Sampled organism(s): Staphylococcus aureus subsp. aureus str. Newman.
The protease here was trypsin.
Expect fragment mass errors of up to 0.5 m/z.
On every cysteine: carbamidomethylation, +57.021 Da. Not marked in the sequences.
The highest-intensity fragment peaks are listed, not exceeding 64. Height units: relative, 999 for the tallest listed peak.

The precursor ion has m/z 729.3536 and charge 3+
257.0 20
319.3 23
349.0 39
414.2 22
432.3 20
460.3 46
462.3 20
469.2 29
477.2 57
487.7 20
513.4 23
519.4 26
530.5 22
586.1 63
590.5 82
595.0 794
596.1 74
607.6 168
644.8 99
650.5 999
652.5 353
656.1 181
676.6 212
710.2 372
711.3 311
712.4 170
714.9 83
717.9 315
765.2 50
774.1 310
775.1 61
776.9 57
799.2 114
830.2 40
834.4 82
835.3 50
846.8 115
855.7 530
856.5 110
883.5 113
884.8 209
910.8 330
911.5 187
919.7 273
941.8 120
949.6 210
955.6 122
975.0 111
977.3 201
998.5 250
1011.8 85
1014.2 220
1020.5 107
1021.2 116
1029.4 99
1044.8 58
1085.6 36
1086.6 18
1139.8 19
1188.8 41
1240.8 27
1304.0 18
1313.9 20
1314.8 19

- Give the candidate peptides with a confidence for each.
  GYQQYKDDSQIRNPTSASK
Estimated probability: 99%

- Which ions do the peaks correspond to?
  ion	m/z
y11++	595.0
y15++	855.7
y13++	710.2
y12++	652.5
y14++	774.1
y16++	919.7
b8	998.5
b17++	977.3
y17+++	656.1
b10++ or y16-H2O+++	607.6
b16++	941.8
b13++	799.2
b7	883.5
y17-NH3++ or y17-H2O++	975.0
b18++	1020.5
y6	590.5
b4	477.2
b4-NH3	460.3
y11	1188.8
b3	349.0
b9	1085.6
b9 isotope	1086.6